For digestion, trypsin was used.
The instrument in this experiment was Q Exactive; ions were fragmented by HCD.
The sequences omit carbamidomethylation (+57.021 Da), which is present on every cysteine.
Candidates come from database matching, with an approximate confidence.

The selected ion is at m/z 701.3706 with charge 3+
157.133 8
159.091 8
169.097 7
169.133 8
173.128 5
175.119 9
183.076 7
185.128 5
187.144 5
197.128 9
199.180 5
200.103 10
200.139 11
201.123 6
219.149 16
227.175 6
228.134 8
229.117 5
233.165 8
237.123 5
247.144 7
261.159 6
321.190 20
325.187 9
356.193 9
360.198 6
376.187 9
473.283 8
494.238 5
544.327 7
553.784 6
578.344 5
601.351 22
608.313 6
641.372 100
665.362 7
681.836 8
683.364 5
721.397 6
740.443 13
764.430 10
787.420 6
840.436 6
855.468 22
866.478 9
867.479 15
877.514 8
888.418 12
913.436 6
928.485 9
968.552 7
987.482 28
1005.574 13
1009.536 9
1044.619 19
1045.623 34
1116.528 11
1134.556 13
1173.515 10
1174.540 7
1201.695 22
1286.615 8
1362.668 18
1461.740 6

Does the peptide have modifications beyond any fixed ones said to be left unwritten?
No, none.

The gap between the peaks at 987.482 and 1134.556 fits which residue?
Observed difference: 147.074. Matching residue: phenylalanine (F). Residue mass: 147.068.

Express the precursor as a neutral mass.
Mass (neutral) 2101.090 Da, computed as (m/z − 1.00728) × 3.

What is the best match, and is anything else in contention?
FVDGRPSEVFLDVPALGQR - 99%

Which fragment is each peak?
641.372,y6
987.482,b9
855.468,y8
321.190,y6^2+
1362.668,b12
219.149,a2
1134.556,b10
740.443,y7
888.418,b8
928.485,y17^2+
175.119,y1
197.128,int(VP)
376.187,int(EVF)
169.133,int(VP-28)
157.133,int(AL-28)
473.283,y4
681.836,b12^2+
233.165,int(FL-28)
968.552,y9
247.144,b2
169.097,int(PA)
201.123,int(EV-28)
261.159,int(FL)
360.198,y3
1461.740,b13
185.128,int(AL)
229.117,int(EV)

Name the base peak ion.
The peak at m/z 641.372 comes from y6, that is, the last 6 residues (PALGQR), charge 1+.

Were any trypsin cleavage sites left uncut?
No site was missed.